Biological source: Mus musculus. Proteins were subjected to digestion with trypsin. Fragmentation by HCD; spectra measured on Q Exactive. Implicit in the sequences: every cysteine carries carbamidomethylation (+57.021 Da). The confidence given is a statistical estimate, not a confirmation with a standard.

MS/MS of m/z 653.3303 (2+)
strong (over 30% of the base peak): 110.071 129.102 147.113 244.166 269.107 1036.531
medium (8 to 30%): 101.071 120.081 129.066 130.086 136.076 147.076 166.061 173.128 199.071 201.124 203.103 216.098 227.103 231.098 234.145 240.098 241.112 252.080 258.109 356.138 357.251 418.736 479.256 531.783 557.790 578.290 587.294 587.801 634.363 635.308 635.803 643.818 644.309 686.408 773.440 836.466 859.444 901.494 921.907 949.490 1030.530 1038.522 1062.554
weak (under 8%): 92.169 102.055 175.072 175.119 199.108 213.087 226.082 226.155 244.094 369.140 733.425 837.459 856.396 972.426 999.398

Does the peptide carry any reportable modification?
The answer is no.

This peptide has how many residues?
Length: 12 residues.

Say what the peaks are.
147.11  y1
244.17  y2
357.25  y3
686.41  y6
773.44  y7
901.49  y8
1030.53  y9
175.07  b2
129.10  y1-H2O
130.09  y1-NH3
226.16  y2-H2O
557.79  y10-NH3++
258.11  b3-H2O
147.08  a2
101.07  imm. Q
102.06  imm. E

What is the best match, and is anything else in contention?
  SSTEQSSEILPK, firm